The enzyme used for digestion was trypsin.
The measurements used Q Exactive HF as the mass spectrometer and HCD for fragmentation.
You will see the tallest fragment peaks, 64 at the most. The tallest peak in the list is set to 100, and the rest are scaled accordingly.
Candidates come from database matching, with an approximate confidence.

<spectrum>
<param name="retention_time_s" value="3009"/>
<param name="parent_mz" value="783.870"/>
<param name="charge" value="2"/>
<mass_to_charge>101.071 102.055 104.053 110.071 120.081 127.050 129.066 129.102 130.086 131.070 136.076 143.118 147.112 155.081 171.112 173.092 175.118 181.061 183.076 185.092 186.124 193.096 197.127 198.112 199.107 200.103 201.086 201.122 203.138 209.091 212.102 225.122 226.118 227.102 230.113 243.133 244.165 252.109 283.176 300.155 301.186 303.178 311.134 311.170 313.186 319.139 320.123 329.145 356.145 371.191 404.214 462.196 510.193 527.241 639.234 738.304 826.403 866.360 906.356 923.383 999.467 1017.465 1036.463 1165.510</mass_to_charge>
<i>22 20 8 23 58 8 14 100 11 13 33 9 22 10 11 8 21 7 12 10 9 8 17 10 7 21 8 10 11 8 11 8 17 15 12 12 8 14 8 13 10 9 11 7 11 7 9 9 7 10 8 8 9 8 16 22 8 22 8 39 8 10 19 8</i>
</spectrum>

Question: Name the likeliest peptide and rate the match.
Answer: NHEEEVQGLEAQIA
Probability: 99%

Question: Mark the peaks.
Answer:
immonium Q	101.071
immonium E	102.055
immonium H	110.071
y2	203.138
b2	252.109
int GLE	300.155
int EAQ-H2O	311.134
y3-H2O	313.186
int EAQ	329.145
int GLEA	371.191
b8++	462.196
b4	510.193
b5	639.234
b6	738.304
b7	866.360
b8-NH3	906.356
b8	923.383
b9	1036.463
b10	1165.510